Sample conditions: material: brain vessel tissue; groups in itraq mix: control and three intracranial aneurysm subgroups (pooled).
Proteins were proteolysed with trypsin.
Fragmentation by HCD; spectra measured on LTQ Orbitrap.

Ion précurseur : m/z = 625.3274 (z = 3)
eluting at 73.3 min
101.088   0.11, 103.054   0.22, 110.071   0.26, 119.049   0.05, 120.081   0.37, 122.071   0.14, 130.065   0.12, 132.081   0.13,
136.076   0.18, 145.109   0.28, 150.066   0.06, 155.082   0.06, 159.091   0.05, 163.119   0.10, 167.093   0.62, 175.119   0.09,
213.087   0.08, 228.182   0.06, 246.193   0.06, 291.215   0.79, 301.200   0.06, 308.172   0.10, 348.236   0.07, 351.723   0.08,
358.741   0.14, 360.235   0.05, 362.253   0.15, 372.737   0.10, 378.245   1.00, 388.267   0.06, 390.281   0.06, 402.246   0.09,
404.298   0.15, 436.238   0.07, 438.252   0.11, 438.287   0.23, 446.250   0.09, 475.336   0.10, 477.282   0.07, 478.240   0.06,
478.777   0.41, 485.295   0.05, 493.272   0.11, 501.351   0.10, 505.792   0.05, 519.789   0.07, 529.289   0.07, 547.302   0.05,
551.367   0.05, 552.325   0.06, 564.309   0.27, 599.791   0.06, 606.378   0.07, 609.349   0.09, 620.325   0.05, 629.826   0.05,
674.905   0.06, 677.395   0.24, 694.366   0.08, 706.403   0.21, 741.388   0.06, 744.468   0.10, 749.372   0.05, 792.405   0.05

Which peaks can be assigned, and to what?
291.215 (y1), 378.245 (y2), 493.272 (y3), 564.309 (y4), 677.395 (y5), 436.238 (y6++), 360.235 (y2-H2O), 446.250 (b3-H2O), 547.302 (b4-H2O), 694.366 (b5-H2O), 110.071 (immonium H), 120.081 (immonium F), 136.076 (immonium Y), 145.109 (whole tag)

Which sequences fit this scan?
#1 (itraq4)-FATTFYQH(cam)LADSK(itraq4), probability 90%

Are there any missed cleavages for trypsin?
No.

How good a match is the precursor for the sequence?
Error in ppm: -0.5 (calculated m/z 625.3277).

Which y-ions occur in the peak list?
y1, y2, y3, y4, y5 and y6.

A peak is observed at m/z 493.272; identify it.
The annotation at m/z 493.272 is y3, which stands for the last 3 residues (DSK), charge 1+.